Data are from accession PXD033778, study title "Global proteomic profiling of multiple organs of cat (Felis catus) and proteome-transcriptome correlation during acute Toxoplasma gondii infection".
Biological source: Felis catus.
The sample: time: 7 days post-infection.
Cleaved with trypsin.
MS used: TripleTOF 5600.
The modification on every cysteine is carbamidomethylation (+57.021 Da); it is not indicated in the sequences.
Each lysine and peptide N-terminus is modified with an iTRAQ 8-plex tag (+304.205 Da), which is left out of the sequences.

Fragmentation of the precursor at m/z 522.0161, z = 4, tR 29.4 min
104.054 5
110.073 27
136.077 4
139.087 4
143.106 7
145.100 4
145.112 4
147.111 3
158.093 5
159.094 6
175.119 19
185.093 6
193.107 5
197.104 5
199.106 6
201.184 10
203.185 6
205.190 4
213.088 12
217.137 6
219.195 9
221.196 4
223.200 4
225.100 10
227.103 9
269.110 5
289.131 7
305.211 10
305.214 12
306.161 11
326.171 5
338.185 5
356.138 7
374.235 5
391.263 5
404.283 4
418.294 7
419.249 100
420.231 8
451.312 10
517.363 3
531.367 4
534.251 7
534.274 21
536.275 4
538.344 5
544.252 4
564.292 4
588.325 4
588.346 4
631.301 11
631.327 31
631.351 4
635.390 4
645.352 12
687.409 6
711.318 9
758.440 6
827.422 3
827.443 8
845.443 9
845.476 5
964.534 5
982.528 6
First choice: NPEISHMLNNPDIMR (99%)
Formula: C81[13C]7H145N26[15N]O27S2
Calculated mass: 2084.0450 Da
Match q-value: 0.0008
Protein match: Ubiquitin-like domain-containing protein (UBQLN1, A0ABI7WJ91)
Precursor neutral mass: 2084.035 Da
Residues whose order the peaks leave open: P2-E3, M7-N10, D12-I13
Annotation: 104.054 imm. M, 110.073 imm. H, 158.093 y1-NH3, 175.119 y1, 185.093 int(PD-CO), 197.104 int(SH-CO), 213.088 int(PD), 225.100 int(SH), 227.103 int(PE), 269.110 int(HM), 289.131 y2-NH3, 305.214 intact tag, 306.161 y2, 326.171 int(PDI), 338.185 int(ISH), 356.138 int(SHM), 391.263 a1, 419.249 b1, 534.274 y4, 631.327 y5, 645.352 b3, 758.440 b4, 845.476 b5, 964.534 b6-H2O, 982.528 b6